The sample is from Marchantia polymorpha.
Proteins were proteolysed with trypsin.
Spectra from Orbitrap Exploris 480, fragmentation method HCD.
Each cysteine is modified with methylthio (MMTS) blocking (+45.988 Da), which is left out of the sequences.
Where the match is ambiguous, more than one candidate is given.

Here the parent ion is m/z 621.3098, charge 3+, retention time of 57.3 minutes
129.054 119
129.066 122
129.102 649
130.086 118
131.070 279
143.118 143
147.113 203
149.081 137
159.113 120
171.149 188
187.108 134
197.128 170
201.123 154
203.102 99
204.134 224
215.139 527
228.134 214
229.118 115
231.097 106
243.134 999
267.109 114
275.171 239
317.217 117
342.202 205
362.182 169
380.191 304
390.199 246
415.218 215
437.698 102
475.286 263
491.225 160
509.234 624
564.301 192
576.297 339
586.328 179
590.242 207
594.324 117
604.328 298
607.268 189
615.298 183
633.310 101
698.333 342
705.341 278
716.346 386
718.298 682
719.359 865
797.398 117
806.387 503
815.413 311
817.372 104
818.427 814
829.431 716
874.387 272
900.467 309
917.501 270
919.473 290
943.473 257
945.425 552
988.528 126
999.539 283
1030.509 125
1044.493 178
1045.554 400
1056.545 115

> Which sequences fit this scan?
KSGDSDQVGAVVDEGTGLK
Chance of being right: 98%

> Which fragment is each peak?
y1 = 147.113, y3 = 317.217, y3++ = 159.113, y5 = 475.286, y6 = 604.328, y7 = 719.359, y8 = 818.427, y10 = 988.528, y11 = 1045.554, b6 = 590.242, b7 = 718.298, b8 = 817.372, b9 = 874.387, b9++ = 437.698, b10 = 945.425, b11 = 1044.493, y1-H2O = 129.102, y1-NH3 = 130.086, y4-NH3++ = 201.123, y9-NH3 = 900.467, y12-NH3++ = 564.301, p-H2O+++ = 615.298, int VGA = 228.134

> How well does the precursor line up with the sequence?
The deviation from the calculated m/z of 621.3094 is +0.6 ppm.

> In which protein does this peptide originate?
RRM domain-containing protein (AXG93_203s1170, A0A176VK52), residues 244 to 262.